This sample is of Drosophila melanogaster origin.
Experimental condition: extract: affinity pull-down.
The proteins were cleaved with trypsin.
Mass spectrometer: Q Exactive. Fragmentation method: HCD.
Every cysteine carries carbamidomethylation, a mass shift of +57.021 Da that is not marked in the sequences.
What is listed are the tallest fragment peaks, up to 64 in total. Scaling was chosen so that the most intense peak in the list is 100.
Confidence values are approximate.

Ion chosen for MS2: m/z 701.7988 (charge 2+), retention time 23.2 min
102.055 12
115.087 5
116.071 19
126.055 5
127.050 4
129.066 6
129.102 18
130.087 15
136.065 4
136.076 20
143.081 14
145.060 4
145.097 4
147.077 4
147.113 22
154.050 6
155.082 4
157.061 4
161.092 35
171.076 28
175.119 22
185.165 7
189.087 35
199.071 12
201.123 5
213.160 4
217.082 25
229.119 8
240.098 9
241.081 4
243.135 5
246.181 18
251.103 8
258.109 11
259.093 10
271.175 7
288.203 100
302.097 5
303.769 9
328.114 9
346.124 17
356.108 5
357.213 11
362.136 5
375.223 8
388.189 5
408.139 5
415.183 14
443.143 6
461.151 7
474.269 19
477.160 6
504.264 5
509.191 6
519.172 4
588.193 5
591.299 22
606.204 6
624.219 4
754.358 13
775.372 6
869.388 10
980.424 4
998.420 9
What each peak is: y1 at 147.113, y2 at 246.181, y3 at 375.223, y4 at 504.264, y5 at 591.299, y6 at 754.358, y7 at 869.388, y8 at 998.420, b2 at 189.087, y1-H2O at 129.102, y1-NH3 at 130.087, y3-H2O at 357.213, y8-H2O at 980.424, b2-H2O at 171.076, b3-H2O at 258.109, a2 at 161.092, internal SEE-H2O at 328.114, internal SEE at 346.124, internal EDY at 408.139, internal SEED at 461.151, internal YSEE at 509.191, imm. E at 102.055, imm. Y at 136.076
Best match: TSSEEDYSEEVK
Confidence in the match: high
Mods: none
Formula: C57H87N13O28
Explained intensity: 46%
Bonds covered: 9 of 11
From protein: Vitellogenin-1 (Yp1, P02843)
Protein's organism: Drosophila melanogaster